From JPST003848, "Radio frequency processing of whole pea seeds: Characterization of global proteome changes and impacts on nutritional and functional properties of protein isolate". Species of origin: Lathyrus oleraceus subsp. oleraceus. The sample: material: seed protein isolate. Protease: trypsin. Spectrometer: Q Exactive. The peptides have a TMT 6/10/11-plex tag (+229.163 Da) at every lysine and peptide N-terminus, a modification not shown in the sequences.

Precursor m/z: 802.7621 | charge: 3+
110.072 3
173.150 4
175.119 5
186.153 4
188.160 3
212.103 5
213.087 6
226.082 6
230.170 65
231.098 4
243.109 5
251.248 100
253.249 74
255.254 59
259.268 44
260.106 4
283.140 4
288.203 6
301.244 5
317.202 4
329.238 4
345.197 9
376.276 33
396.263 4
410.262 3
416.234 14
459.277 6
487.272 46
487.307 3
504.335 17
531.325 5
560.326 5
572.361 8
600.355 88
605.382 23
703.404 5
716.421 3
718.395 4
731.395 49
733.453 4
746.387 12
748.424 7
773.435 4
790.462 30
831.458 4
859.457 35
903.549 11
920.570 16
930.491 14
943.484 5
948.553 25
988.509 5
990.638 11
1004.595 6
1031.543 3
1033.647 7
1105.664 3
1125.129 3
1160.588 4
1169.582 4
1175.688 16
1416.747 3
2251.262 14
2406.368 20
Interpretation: DAALMQATENQTLGQTQK
How sure: firm
Mods: only the fixed ones; Theoretical neutral mass: 2405.2626 Da; Precursor error: +0.8 ppm; Residues whose order the peaks leave open: N10-Q11, G14-Q15
Identified fragments: 376.276 is y1; 504.335 is y2; 605.382 is y3; 790.462 is y5; 903.549 is y6; 1004.595 is y7; 345.197 is b1; 416.234 is b2; 487.272 is b3; 600.355 is b4; 731.395 is b5; 859.457 is b6; 930.491 is b7; 1031.543 is b8; 1160.588 is b9; 487.307 is y2-NH3; 716.421 is y4-NH3; 773.435 is y5-NH3; 317.202 is a1; 459.277 is a3; 572.361 is a4; 703.404 is a5; 831.458 is a6; 213.087 is int. TE-H2O; 231.098 is int. TE; 243.109 is int. NQ; 260.106 is int. MQ; 230.170 is whole tag